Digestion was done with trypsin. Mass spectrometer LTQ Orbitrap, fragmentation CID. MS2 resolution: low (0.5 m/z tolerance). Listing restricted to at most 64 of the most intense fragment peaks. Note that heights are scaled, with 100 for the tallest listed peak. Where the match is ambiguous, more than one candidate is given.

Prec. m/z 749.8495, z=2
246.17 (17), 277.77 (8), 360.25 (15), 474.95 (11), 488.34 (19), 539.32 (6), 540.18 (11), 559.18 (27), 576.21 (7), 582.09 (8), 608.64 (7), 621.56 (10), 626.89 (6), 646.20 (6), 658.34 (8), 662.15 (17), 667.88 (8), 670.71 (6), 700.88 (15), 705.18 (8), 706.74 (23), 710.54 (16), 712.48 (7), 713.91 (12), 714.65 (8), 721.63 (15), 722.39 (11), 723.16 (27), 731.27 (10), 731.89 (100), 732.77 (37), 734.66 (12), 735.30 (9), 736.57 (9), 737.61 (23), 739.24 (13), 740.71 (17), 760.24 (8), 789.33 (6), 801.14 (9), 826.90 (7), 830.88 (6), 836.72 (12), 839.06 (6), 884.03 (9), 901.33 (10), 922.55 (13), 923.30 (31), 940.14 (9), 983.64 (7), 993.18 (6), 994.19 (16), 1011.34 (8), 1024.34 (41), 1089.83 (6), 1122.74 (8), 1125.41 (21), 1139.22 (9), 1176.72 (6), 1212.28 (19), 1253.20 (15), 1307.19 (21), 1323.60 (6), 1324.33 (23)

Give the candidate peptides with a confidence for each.
#1 SAQSTTSNYAQNAR: very high

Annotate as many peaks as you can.
y9 = 1024.34, y8 = 923.30, y5 or b6-NH3 = 559.18, b13 = 1324.33, y10 = 1125.41, y11 = 1212.28, y4 = 488.34, precursor-H2O++ = 740.71, y2 = 246.17, b10-NH3 = 994.19, y3 = 360.25, b5 = 474.95, b11 = 1139.22, b9 = 940.14, y6-NH3 = 705.18, b10 = 1011.34, b8-NH3 = 760.24, b6 = 576.21, y12-NH3 = 1323.60, b7-NH3 = 646.20, b10-H2O = 993.18, y12++ = 670.71

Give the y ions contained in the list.
y2, y3, y4, y8, y9, y10, y11 and y12.